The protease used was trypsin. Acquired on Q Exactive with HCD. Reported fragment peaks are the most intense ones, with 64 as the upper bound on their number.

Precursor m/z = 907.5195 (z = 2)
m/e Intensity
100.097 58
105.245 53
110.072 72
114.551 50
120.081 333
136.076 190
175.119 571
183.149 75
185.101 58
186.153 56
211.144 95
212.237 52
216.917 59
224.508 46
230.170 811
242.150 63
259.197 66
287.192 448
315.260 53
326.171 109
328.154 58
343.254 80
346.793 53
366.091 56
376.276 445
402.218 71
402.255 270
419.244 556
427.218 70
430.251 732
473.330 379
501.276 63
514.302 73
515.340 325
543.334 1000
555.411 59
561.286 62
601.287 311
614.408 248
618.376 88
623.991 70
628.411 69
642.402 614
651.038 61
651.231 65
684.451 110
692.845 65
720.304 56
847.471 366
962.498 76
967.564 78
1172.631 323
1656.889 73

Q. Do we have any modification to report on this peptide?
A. Yes, the peptide bears a TMT 6/10/11-plex tag on the N-terminus and methylation on E2.

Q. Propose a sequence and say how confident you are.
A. (+229.16)-GE(+14.02)LVPLDTVLDMLR
Estimated confidence: fairly confident
Lower-ranked matches: none

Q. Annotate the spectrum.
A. 175.12: y1, 183.15: int(PL-CO), 211.14: int(PL), 230.17: cleaved tag, 259.20: a1, 287.19: b1, 326.17: int(PLD), 402.22: y3-NH3, 402.26: a2, 419.24: y3, 427.22: int(PLDT), 430.25: b2, 515.34: a3, 543.33: b3, 614.41: a4, 642.40: b4, 847.47: y7, 962.50: y8, 967.56: b7, 1172.63: y10

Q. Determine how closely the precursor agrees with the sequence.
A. The calculated value is m/z 907.5184, and the resulting error is +1.2 ppm.